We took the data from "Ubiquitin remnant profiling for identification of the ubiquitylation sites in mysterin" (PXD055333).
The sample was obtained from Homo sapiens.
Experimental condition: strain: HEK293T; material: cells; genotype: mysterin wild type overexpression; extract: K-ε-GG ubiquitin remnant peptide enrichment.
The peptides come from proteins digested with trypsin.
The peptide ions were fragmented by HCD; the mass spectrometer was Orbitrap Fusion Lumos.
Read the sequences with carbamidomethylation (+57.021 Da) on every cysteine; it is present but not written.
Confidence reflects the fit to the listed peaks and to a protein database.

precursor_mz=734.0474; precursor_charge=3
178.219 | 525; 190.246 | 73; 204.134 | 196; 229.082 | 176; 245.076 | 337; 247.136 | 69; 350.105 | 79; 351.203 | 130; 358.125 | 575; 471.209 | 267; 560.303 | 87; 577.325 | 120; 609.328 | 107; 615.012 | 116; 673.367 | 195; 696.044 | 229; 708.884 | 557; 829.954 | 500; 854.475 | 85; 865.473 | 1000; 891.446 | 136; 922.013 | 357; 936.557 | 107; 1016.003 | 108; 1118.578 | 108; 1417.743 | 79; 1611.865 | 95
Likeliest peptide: (ac)-ADEIAK(gg)AQVARPGGDTIFGK
Match probability: 0.99
Formula: C95H154N28O32; Mass error: -3.6 ppm; Intensity explained: 69%; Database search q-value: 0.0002; Protein's organism: Homo sapiens; Neutral mass: 2199.120 Da; Order taken from the database: A1-D2, Q8-I17, G19-K20
Peak identities:
ion	m/z
y16^2+	865.473
b3	358.125
y14^2+	708.884
y15^2+	829.954
y17^2+	922.013
DE internal	245.076
b4	471.209
y2	204.134
y13^2+	673.367
b2	229.082
y3	351.203
y17^3+	615.012